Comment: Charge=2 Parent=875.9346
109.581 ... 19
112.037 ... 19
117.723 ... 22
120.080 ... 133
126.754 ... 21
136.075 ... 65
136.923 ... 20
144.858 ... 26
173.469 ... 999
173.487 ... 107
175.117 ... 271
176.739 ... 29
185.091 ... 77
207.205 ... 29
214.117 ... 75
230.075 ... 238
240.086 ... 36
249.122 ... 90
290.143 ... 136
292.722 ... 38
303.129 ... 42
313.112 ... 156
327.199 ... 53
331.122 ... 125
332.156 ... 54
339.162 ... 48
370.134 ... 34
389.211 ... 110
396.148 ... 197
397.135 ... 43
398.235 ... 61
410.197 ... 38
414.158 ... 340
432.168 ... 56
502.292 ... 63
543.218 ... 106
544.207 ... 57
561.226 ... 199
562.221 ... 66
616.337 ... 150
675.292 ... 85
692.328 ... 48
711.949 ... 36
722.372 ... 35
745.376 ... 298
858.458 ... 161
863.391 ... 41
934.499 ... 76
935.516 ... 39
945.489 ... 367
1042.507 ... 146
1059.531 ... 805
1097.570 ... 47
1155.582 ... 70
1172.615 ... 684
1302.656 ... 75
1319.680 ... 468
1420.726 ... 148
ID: DNTTFLNSIENLVDR (confidence 0.99)
Mass error: +0.7 ppm
From protein: Arginine deiminase type-2 (ROHU_011316, A0A498LR20)
Taxon: Labeo rohita
Neutral mass: 1749.855 Da
Order not shown by the fragments: D1-N2
Interpreted peaks:
175.117 y1
290.143 y2
389.211 y3
502.292 y4
616.337 y5
745.376 y6
858.458 y7
945.489 y8
1059.531 y9
1172.615 y10
1319.680 y11
1420.726 y12
230.075 b2
331.122 b3
432.168 b4
1042.507 y9-NH3
1155.582 y10-NH3
1302.656 y11-NH3
313.112 b3-H2O
414.158 b4-H2O
561.226 b5-H2O
675.292 b6-NH3
303.129 a3
249.122 int TF
327.199 int NLV
120.080 F immonium

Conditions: The sample derives from Labeo rohita. The sample: material: intestine tissue; treatment: vehicle (PBS injection); time: 48 hours post infection. The peptides come from proteins digested with trypsin. Spectra were recorded on Orbitrap Fusion using HCD fragmentation.